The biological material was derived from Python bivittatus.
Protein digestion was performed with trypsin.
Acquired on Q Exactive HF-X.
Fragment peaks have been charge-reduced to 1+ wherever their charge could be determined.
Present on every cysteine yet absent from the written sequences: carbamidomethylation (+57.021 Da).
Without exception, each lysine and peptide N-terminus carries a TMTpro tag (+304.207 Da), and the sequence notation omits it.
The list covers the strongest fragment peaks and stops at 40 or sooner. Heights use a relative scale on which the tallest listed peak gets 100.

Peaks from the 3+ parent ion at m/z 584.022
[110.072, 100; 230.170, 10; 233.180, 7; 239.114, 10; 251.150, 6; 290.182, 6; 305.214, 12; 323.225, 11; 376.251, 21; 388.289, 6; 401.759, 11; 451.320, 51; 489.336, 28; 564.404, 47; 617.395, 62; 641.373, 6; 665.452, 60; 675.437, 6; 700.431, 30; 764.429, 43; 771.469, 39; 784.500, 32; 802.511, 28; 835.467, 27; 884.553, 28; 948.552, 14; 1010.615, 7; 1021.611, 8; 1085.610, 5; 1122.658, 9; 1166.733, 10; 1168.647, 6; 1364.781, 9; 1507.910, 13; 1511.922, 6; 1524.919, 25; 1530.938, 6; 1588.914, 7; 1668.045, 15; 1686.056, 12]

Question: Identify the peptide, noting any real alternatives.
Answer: ALQM(+15.99)ALHTLK
Probability correct: 0.99

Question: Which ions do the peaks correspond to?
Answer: 110.072: H immonium, 239.114: int. HT, 251.150: int. LH, 305.214: intact tag, 376.251: b1, 401.759: y4++, 451.320: y1, 489.336: b2, 564.404: y2, 617.395: b3, 641.373: b9-H2O++, 665.452: y3, 700.431: b4-CH4SO, 764.429: b4, 771.469: b5-CH4SO, 784.500: y4-H2O, 802.511: y4, 835.467: b5, 884.553: b6-CH4SO, 948.552: b6, 1021.611: b7-CH4SO, 1085.610: b7, 1122.658: b8-CH4SO, 1168.647: b8-H2O